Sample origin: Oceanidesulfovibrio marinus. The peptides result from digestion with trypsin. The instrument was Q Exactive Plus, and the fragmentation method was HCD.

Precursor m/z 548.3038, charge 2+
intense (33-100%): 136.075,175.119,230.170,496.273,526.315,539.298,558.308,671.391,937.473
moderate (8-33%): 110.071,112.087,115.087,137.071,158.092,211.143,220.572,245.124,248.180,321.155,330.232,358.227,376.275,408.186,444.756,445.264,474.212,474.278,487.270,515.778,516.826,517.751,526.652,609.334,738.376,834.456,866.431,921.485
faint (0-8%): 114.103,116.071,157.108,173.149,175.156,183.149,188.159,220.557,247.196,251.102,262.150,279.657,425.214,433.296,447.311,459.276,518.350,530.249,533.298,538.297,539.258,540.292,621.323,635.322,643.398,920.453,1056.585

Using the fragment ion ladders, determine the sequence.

The precursor is at m/z 548.3038, its charge is 2+, and its neutral mass is 1094.593 Da.

With water plus a proton (19.018) as the starting point, the y ladder from the C-terminus reads:
y1 175.119: +156.101 = R
y2 262.150: +87.031 = S
y3 425.214: +163.064 = Y
y4 538.297: +113.083 = L/I
y5 609.334: +71.037 = A
y6 738.376: +129.042 = E
Delta (MH+ - last y): 357.22 = Q with the terminal +229.16

Take a proton (1.007) as the start and read the b series from the N-terminus:
b1 358.227: +357.220 = Q with the terminal +229.16
b2 487.270: +129.043 = E
b3 558.308: +71.038 = A
b4 671.391: +113.083 = L/I
b5 834.456: +163.065 = Y
b6 921.485: +87.029 = S
How far from the last b ion to MH+ minus water? 156.10 = R

The peptide assignment is [+229.1629]-QEAIYSR, for which the calculated mass is 1094.592 Da. These steps cannot tell L from I.

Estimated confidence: 0.99
Fragment matches: 175.119 -> y1; 262.150 -> y2; 425.214 -> y3; 538.297 -> y4; 609.334 -> y5; 738.376 -> y6; 358.227 -> b1; 487.270 -> b2; 558.308 -> b3; 671.391 -> b4; 834.456 -> b5; 921.485 -> b6; 157.108 -> y1-H2O; 158.092 -> y1-NH3; 245.124 -> y2-NH3; 408.186 -> y3-NH3; 540.292 -> b3-H2O; 330.232 -> a1; 459.276 -> a2; 643.398 -> a4; 539.298 -> precursor-H2O++; 251.102 -> internal YS; 112.087 -> imm(R-NH3); 136.075 -> imm(Y); 230.170 -> intact tag